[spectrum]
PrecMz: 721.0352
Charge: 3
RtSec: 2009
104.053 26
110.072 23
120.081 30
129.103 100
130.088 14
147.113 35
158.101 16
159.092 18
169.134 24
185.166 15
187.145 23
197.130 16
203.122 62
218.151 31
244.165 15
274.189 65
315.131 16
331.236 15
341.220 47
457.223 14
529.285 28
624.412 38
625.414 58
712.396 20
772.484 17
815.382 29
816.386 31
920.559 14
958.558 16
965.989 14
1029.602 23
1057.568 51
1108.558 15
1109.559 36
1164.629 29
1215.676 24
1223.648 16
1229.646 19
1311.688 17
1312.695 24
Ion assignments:
- 147.113: y1+
- 958.558: y8+
- 1029.602: y9+
- 1215.676: y10+
- 965.989: y17++
- 129.103: y1-H2O+
- 130.088: y1-NH3+
- 203.122: a2+
- 315.131: int. NEA
- 341.220: int. NII
- 457.223: int. AAQW
- 104.053: Imm-M
- 159.092: Imm-W
Peptide matches:
1) MVNEAMAAQWADVNIIKEK [90%]
Calculated mass: 2160.0707 Da; Mass error: +6.0 ppm; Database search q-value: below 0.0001; Organism: Methanococcus maripaludis; Neutral mass: 2160.084 Da; Stretches of unproven order: M1-V2, N3-Q9, D12-E18

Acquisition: The study's record names Nitratidesulfovibrio vulgaris str. Hildenborough and Methanococcus maripaludis S2. Sample details: material: whole cells; medium: CCMA medium, anaerobic, 37 °C; time: stationary phase. The digesting enzyme was trypsin. Instrument used: Orbitrap Exploris 480. Fragmentation used: HCD.